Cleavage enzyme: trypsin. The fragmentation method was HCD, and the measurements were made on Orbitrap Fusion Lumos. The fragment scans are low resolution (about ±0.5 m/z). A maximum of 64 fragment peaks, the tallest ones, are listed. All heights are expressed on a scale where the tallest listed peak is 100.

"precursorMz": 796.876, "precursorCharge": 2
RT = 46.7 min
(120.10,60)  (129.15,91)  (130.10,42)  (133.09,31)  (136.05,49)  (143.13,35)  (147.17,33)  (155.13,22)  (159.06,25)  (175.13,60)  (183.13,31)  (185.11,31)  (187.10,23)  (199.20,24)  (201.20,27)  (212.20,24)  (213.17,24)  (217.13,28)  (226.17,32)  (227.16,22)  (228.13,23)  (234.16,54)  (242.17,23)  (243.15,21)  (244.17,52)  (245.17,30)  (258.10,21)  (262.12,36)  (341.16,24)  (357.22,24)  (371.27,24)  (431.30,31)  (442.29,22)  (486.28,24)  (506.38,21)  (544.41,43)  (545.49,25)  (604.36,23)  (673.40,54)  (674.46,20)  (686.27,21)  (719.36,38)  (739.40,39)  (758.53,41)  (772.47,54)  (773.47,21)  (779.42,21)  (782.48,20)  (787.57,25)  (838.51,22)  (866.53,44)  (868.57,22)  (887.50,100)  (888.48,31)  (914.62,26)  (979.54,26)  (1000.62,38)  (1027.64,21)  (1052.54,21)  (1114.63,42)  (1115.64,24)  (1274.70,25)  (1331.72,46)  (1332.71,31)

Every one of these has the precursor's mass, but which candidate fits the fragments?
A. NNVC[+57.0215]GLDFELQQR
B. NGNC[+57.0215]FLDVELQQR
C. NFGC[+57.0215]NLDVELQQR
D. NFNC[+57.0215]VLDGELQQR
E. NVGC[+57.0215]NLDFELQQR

C; NFGC[+57.0215]NLDVELQQR. The matched b and y ions number 7 for A, 8 for B, 12 for C, 7 for D and 7 for E.

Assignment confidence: 0.99
Fragment ions: imm(F) (120.10) | y1 (175.13) | a2 (234.16) | b2-H2O (244.17) | b2 (262.12) | y3 (431.30) | y4 (544.41) | y5 (673.40) | y5 isotope (674.46) | y6 (772.47) | y6 isotope (773.47) | y7 (887.50) | y7 isotope (888.48) | y8 (1000.62) | y9 (1114.63) | y9 isotope (1115.64) | y10 (1274.70) | y11 (1331.72) | y11 isotope (1332.71)